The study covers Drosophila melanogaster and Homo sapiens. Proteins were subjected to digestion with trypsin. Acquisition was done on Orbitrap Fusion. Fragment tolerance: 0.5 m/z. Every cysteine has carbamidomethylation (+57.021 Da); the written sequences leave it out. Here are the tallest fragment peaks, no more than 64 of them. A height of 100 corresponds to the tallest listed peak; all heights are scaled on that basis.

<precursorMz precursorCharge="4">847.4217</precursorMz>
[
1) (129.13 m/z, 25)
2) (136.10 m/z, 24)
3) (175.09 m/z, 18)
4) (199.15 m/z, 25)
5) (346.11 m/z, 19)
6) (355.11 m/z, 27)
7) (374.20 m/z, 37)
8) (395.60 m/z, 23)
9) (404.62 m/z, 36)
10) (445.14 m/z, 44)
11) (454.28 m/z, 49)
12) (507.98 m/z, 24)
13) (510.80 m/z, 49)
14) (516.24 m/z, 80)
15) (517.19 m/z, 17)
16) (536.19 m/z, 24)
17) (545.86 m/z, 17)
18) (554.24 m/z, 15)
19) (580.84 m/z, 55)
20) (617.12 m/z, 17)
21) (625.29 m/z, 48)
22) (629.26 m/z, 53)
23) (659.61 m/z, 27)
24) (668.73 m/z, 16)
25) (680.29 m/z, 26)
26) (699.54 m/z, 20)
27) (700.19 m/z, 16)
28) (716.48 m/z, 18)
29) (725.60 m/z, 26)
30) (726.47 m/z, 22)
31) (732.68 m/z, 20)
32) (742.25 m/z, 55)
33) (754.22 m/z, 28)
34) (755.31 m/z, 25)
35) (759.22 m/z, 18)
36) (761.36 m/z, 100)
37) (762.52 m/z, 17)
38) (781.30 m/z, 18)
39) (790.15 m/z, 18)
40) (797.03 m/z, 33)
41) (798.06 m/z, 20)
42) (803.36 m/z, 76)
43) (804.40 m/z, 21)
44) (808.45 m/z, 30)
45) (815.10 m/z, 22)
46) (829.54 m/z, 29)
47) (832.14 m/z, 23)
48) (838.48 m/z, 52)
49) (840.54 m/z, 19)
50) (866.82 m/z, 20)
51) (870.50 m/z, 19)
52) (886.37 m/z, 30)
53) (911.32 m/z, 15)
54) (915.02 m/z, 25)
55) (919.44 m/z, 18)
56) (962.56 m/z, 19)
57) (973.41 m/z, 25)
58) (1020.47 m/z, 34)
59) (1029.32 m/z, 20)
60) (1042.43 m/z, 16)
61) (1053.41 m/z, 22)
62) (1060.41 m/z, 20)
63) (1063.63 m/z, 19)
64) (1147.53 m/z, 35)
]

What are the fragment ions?
a1 (129.13), y1 (175.09), b7 2+ (355.11), y3 (374.20), b8 2+ (404.62), y4 (445.14), b9 2+ (454.28), b10 2+ (510.80), y5 (516.24), y5 13C (517.19), b11 2+ (554.24), b13 2+ (625.29), y6 (629.26), b14 2+ (668.73), y7 (742.25), b16 2+ (761.36), b17 2+ (797.03), b8 (808.45), y8 (829.54), b18 2+ (840.54), b19-H2O 2+ (866.82), y9 (886.37), b20 2+ (919.44), y10 (973.41), b10 (1020.47), y11 (1060.41), y12 (1147.53)

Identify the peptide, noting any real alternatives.
RGSSPHSVVLSAASNAASASNSNSSSSGSLLAAAQR (99%)

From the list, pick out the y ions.
y1, y3, y4, y5, y6, y7, y8, y9, y10, y11 and y12.

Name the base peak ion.
That peak, m/z 761.36, is b16 2+: the first 16 residues (RGSSPHSVVLSAASNA), charge 2+.

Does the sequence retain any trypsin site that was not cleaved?
1 in total, after R1.